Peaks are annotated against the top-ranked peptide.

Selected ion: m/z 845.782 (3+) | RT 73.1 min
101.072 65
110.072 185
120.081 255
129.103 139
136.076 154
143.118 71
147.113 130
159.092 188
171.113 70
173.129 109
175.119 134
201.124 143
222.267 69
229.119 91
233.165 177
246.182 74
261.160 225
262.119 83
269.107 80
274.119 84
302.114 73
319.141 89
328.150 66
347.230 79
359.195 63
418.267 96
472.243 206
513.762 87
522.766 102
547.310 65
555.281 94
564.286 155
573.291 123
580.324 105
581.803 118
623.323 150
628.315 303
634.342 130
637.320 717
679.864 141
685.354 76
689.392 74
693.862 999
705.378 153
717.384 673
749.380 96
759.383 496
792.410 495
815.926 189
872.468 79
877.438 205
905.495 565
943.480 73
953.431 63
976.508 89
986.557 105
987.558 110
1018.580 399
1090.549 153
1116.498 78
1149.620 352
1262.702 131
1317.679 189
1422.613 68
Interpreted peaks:
147.113  y1
246.182  y2
347.230  y3
418.267  y4
547.310  y5
634.342  y6
705.378  y7
792.410  y8
905.495  y9
1018.580  y10
1149.620  y11
1262.702  y12
580.324  b4
717.384  b5
359.195  b5^2
943.480  b7
472.243  b7^2
522.766  b8^2
573.291  b9^2
637.320  b10^2
693.862  b11^2
759.383  b12^2
815.926  b13^2
872.468  b14^2
129.103  y1-H2O
201.124  y4-NH3^2
513.762  b8-H2O^2
564.286  b9-H2O^2
628.315  b10-H2O^2
685.354  b11-NH3^2
689.392  a5
233.165  int(IF-CO)
261.160  int(IF)
328.150  int(PET)
101.072  imm(Q)
110.072  imm(H)
120.081  imm(F)
136.076  imm(Y)
First choice: RIFYHPETTQLMILSASEATVK
Match confidence: 99%
Elemental formula: C114H183N29O34S | Monoisotopic mass: 2534.3203 Da | Source protein: RNA-binding protein FXR1 (FXR1, P51114) | Organism: Homo sapiens

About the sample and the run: Species sampled: Homo sapiens. Conditions of this sample: material: kidney tissue; method: LC-MS/MS, Q Exactive HF. Spectra were acquired by HCD fragmentation.